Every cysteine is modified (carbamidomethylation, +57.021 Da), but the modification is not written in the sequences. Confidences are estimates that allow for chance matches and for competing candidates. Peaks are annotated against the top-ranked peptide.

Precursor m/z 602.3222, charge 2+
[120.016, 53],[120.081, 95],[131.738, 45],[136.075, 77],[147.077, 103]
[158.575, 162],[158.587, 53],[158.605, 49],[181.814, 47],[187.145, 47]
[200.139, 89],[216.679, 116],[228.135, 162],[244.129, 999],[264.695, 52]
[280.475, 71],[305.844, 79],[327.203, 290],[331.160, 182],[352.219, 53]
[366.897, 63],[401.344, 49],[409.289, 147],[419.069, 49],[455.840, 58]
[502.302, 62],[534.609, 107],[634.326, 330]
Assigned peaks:
147.077 → y1
244.129 → y2
331.160 → y3
228.135 → b2
327.203 → b3
200.139 → a2
136.075 → imm Y
Candidate: NLVLAAGAYSPQ
Probability: 90%
Also possible: none
Modifications: none
Precursor error: +0.3 ppm
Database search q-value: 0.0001
Protein match: Transcription initiation factor TFIID subunit 5 (TAF5, Q15542)
Protein's organism: Homo sapiens
Observed mass: 1202.630 Da
Stretches of unproven order: N1-L2, L4-Y9

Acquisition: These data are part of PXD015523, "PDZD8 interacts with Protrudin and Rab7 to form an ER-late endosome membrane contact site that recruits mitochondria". Material from Homo sapiens was analysed. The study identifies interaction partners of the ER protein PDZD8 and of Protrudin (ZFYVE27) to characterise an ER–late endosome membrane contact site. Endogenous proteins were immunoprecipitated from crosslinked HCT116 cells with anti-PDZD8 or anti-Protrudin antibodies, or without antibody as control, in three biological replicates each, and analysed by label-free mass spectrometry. The proteins underwent trypsin digestion. Spectra were acquired on Q Exactive Plus. Multiply charged fragments may be listed at their singly charged m/z, since the data were charge-deconvoluted.